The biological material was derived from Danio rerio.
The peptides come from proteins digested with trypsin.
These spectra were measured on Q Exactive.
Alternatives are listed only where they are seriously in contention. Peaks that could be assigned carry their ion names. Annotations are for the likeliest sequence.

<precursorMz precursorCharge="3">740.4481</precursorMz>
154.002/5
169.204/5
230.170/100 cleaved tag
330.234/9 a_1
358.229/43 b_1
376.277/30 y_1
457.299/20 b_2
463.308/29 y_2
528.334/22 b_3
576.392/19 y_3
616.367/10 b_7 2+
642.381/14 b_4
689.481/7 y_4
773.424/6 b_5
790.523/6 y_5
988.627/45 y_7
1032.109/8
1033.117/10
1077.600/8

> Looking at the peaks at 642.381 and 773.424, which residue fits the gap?
gap=131.043; residue=methionine (M); residue mass=131.040

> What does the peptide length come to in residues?
14 residues long.

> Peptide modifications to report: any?
Yes. To be listed: a TMT 6/10/11-plex tag on the N-terminus, a TMT 6/10/11-plex tag on K7 and a TMT 6/10/11-plex tag on K14.

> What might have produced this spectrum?
[TMT6plex]-QVANMTK[TMT6plex]PTTIISK[TMT6plex]
How sure: 0.99

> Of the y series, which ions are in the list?
y1, y2, y3, y4, y5 and y7.

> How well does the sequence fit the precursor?
m/z calculated: 740.4515. Resulting error: -4.6 ppm.